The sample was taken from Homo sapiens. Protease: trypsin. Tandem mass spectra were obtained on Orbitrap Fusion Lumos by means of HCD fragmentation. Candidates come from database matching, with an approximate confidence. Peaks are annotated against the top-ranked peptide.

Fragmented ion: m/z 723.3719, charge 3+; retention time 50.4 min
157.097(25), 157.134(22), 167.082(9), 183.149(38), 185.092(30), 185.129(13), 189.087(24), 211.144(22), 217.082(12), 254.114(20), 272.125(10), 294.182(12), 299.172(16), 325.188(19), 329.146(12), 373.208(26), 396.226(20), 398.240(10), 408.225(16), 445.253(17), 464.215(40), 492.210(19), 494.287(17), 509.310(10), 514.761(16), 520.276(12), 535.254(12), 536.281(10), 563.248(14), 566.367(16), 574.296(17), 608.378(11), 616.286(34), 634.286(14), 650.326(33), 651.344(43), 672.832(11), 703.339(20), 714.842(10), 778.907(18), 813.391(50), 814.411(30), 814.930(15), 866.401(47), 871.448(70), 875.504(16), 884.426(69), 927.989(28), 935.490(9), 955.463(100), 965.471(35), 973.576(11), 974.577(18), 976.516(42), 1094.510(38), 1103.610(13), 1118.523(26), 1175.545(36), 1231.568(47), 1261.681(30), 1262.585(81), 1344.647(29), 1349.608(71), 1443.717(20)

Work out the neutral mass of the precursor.
2167.094 Da; that is (m/z − 1.00728) times 3.

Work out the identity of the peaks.
189.087 (a2); 217.082 (b2); 299.172 (int. LNA); 325.188 (int. PLN); 329.146 (int. EGAA); 396.226 (int. PLNA); 398.240 (int. NAIV); 445.253 (y5); 509.310 (int. PLNAI); 574.296 (y6); 608.378 (int. PLNAIV); 616.286 (y11²⁺); 651.344 (y18³⁺); 672.832 (y12²⁺); 703.339 (y7); 778.907 (y14²⁺); 866.401 (y8); 871.448 (y16²⁺); 927.989 (y17²⁺); 965.471 (y9); 976.516 (y18²⁺); 1094.510 (y10); 1231.568 (y11); 1344.647 (y12); 1443.717 (y13)

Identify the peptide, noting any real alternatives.
DTPLNAIVIHEVYEEGAAAR [99%]